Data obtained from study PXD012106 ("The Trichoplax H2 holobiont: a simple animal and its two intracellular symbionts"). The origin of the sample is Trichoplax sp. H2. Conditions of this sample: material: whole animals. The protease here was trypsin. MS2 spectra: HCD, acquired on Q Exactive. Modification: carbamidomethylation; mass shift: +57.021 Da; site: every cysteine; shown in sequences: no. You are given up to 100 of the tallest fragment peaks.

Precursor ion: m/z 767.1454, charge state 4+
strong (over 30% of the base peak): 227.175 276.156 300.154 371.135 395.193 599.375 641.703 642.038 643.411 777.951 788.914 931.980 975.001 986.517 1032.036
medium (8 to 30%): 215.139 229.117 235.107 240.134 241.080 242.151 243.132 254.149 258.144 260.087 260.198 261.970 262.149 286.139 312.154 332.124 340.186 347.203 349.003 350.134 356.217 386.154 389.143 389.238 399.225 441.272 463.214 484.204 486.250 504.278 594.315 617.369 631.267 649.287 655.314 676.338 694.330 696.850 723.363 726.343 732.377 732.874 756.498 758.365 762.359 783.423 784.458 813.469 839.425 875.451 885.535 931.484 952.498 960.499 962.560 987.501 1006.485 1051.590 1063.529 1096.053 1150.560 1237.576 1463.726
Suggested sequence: GELDSFLIEISGDILAYKDSDGQPLLEK 99%
Formula: C137H217N31O48 | Calculated mass: 3064.5492 Da | Matched intensity: 39% | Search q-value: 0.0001 | Measured neutral mass: 3064.552 Da
Fragment ions: 276.156 = y2; 389.238 = y3; 599.375 = y5; 784.458 = y7; 986.517 = y9; 696.850 = y12++; 1463.726 = y13; 732.377 = y13++; 788.914 = y14++; 931.484 = y17++; 975.001 = y18++; 1096.053 = y20++; 960.499 = y26+++; 300.154 = b3; 649.287 = b6; 762.359 = b7; 875.451 = b8; 258.144 = y2-H2O; 723.363 = y13-H2O++; 484.204 = b5-H2O; 631.267 = b6-H2O; 260.087 = int. SGD; 286.139 = int. GDI; 332.124 = int. DSF-H2O; 350.134 = int. DSF; 356.217 = int. LIE; 399.225 = int. GDIL; 732.874 = y13++ iso1